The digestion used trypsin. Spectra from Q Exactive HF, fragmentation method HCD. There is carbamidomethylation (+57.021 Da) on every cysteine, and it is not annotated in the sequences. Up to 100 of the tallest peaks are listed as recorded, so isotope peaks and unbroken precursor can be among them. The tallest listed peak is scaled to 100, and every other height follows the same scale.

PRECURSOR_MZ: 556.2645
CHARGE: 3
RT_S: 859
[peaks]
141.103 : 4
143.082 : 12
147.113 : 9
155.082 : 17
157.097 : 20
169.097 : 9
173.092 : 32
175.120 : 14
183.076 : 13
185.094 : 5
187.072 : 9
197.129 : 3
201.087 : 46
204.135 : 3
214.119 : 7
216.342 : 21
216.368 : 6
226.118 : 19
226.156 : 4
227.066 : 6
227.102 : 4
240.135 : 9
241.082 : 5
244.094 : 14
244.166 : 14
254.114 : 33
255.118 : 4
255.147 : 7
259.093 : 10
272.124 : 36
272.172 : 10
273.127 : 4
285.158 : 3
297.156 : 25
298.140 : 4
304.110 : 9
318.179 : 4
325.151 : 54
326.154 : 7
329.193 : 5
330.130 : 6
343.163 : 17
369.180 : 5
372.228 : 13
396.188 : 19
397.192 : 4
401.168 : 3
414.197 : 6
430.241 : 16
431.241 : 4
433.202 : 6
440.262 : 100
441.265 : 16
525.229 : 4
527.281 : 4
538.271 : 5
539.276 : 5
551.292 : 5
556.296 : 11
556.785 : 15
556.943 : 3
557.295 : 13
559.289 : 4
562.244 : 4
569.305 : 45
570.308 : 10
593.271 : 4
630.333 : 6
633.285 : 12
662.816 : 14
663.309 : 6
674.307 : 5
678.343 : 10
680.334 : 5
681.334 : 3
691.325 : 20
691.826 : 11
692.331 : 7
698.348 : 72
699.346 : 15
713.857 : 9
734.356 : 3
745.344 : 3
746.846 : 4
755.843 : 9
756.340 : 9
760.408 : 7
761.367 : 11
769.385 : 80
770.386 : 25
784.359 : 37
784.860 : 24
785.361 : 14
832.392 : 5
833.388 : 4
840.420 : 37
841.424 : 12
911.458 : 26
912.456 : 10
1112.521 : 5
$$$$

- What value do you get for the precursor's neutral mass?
  M = (m/z − 1.00728) × 3 = 1665.772 Da.

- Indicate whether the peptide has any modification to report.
  The answer is no.

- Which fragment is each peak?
  175.120 -> y1 +R, 272.172 -> y2 +P, 329.193 -> y3 +G, 430.241 -> y4 +T, 559.289 -> y5 +E, 630.333 -> y6 +A, 745.344 -> y7 +D, 662.816 -> y13^2+, 691.325 -> y14^2+ +G, 755.843 -> y15^2+ +E, 784.359 -> y16^2+ +G, 157.097 -> b2 +VG, 343.163 -> b4 +EG, 746.846 -> b16^2+, 255.147 -> y2-NH3, 325.151 -> b4-H2O, 326.154 -> b4-H2O iso1, 431.241 -> y4 iso1, 691.826 -> y14^2+ iso1, 692.331 -> y14^2+ iso2, 756.340 -> y15^2+ iso1, 784.860 -> y16^2+ iso1, 785.361 -> y16^2+ iso2

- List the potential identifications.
  VGEGPGPRGDDAETGPR (99%)

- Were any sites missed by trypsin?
  Yes: after R8 (1 in all).

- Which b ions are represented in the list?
  b2, b4 and b16.

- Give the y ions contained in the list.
  y1, y2, y3, y4, y5, y6, y7, y13, y14, y15 and y16.